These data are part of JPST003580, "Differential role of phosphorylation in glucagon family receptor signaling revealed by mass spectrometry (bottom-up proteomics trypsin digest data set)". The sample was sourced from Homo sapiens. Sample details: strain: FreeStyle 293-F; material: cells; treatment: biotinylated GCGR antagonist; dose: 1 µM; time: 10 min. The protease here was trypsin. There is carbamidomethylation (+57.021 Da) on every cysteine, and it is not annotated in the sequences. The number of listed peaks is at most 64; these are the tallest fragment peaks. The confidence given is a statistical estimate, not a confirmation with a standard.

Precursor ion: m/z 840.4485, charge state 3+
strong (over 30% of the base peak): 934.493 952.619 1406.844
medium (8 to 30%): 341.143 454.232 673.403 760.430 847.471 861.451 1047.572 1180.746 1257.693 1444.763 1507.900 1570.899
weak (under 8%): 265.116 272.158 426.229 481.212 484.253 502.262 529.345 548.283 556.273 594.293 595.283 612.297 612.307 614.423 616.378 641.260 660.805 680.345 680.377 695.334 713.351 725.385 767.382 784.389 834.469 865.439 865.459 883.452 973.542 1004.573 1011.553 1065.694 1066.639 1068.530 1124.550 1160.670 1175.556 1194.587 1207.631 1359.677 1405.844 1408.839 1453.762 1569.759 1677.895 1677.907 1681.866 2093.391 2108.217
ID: TYSFLTAVQGGSFILSSSGSQLIR (99%)
Molecular formula: C113H179N29O36; Error: +6.7 ppm; Share of listed intensity explained: 34%; Bonds covered: 14 of 23; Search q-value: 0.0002; Taxon: Homo sapiens; Measured neutral mass: 2518.324 Da; Stretches of unproven order: T1-Y2, S3-L5, Q9-G10, G11-F13, Q21-R24
Interpreted peaks: 265.116 [b2] | 272.158 [internal TAV] | 481.212 [b4-18] | 529.345 [y4] | 594.293 [b5-18] | 612.307 [b5] | 616.378 [y5] | 673.403 [y6] | 695.334 [b6-18] | 713.351 [b6] | 760.430 [y7] | 784.389 [b7] | 847.471 [y8] | 865.439 [b8-18] | 883.452 [b8] | 934.493 [y9] | 1047.572 [y10] | 1068.530 [b10] | 1160.670 [y11] | 1194.587 [b12-18] | 1359.677 [b13]